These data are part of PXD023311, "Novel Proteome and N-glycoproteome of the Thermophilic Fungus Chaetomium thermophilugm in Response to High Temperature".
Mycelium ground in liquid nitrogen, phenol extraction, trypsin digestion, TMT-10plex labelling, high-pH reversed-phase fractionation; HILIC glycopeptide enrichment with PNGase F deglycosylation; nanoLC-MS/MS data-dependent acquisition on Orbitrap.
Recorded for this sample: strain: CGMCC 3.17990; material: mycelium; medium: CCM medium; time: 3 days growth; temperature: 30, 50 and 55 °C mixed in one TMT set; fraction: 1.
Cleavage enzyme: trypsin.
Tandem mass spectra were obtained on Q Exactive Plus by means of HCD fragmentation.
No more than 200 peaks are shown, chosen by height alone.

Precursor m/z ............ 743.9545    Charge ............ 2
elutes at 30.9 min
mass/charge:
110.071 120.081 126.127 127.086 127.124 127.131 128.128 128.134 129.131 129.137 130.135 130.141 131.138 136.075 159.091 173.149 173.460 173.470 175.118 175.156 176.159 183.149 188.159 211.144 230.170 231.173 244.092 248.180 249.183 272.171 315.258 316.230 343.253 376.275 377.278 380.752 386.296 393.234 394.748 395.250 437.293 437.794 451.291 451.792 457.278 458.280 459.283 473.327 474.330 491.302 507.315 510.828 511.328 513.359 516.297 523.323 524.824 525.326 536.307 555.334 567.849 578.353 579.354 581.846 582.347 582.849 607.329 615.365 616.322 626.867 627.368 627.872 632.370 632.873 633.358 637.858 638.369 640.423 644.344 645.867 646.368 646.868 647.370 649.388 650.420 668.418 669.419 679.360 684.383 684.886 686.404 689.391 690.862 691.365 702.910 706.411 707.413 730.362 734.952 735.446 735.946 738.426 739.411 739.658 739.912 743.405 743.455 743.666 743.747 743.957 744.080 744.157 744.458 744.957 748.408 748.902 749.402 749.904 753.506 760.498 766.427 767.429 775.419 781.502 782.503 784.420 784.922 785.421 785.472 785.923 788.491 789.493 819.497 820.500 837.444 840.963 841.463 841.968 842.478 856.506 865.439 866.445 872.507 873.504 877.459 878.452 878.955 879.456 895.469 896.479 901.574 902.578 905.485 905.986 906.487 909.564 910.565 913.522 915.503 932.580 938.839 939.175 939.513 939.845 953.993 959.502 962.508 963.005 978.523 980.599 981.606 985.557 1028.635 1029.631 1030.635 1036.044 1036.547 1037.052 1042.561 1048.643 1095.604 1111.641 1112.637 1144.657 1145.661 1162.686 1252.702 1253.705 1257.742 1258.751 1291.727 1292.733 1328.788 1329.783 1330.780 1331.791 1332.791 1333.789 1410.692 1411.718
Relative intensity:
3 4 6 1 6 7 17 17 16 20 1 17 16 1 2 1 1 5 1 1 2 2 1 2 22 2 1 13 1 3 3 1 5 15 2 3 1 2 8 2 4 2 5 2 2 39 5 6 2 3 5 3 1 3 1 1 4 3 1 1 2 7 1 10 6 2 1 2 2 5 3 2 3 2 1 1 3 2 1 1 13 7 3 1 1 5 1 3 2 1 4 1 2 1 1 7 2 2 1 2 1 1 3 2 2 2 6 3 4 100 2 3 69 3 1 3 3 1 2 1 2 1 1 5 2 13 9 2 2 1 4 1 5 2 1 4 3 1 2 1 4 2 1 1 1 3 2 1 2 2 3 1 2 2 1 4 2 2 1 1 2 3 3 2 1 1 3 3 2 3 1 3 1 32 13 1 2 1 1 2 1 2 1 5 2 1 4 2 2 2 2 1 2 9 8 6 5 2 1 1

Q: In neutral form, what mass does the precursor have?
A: From (m/z − 1.00728) × 2 we get 1485.894 Da.

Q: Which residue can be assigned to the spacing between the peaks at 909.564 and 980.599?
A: The observed gap, 71.035, agrees with the residue mass of alanine (A), 71.037.

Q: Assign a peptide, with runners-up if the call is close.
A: [+229.1629]-LDPLLQAMK[+229.1629] (99%)

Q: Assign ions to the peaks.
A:
376.28,y1
507.32,y2
578.35,y3
706.41,y4
819.50,y5
932.58,y6
1029.63,y7
1144.66,y8
343.25,b1
458.28,b2
555.33,b3
668.42,b4
781.50,b5
909.56,b6
980.60,b7
1111.64,b8
689.39,y4-NH3
315.26,a1
640.42,a4
753.51,a5
734.95,prec-H2O^2+
735.45,prec-NH3^2+
743.96,prec^2+
523.32,internal PLLQA
230.17,cleaved tag
126.13,tag reporter
127.12,tag reporter
127.13,tag reporter
128.13,tag reporter
128.13,tag reporter
129.13,tag reporter
129.14,tag reporter
130.14,tag reporter
130.14,tag reporter
131.14,tag reporter
231.17,cleaved tag isotope
377.28,y1 isotope
459.28,b2 isotope
579.35,y3 isotope
669.42,b4 isotope
707.41,y4 isotope
735.95,prec-NH3^2+ isotope
744.46,prec^2+ isotope
744.96,prec^2+ 2nd isotope
782.50,b5 isotope
820.50,y5 isotope
910.57,b6 isotope
981.61,b7 isotope
1030.64,y7 isotope
1112.64,b8 isotope
1145.66,y8 isotope

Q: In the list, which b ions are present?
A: b1, b2, b3, b4, b5, b6, b7 and b8.

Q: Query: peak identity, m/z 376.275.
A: The peak at m/z 376.275 is y1: the last residue (K), charge 1+.